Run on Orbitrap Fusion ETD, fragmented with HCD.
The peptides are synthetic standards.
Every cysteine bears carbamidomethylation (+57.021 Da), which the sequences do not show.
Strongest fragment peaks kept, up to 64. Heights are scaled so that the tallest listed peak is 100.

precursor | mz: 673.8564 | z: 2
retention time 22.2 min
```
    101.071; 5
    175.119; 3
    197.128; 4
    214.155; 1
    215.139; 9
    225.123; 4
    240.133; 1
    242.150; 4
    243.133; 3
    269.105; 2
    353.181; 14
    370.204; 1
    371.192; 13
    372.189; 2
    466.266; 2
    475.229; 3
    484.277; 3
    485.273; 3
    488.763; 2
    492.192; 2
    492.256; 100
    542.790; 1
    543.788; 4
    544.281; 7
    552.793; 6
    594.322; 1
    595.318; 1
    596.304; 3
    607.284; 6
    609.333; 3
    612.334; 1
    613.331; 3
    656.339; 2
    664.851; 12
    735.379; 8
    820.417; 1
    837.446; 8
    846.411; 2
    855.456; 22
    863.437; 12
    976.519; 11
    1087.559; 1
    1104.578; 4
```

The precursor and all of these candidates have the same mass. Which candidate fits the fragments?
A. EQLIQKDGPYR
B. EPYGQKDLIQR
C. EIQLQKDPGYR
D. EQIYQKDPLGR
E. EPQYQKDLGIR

Chosen: C (EIQLQKDPGYR). b and y ions matched to peaks: 12 for A, 2 for B, 15 for C, 5 for D and 2 for E.

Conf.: 99%
What each peak is: [(175.119, "y1"), (492.256, "y4"), (607.284, "y5"), (735.379, "y6"), (863.437, "y7"), (976.519, "y8"), (488.763, "y8(2+)"), (1104.578, "y9"), (552.793, "y9(2+)"), (609.333, "y10(2+)"), (243.133, "b2"), (371.192, "b3"), (484.277, "b4"), (612.334, "b5"), (855.456, "b7"), (475.229, "y4-NH3"), (846.411, "y7-NH3"), (1087.559, "y9-NH3"), (543.788, "y9-H2O(2+)"), (544.281, "y9-NH3(2+)"), (225.123, "b2-H2O"), (353.181, "b3-H2O"), (466.266, "b4-H2O"), (594.322, "b5-H2O"), (837.446, "b7-H2O"), (215.139, "a2"), (664.851, "prec-H2O(2+)"), (214.155, "int(IQ-CO)"), (242.150, "int(IQ)"), (370.204, "int(QLQ)"), (372.189, "int(QKD)"), (485.273, "int(LQKD)"), (101.071, "Q immonium")]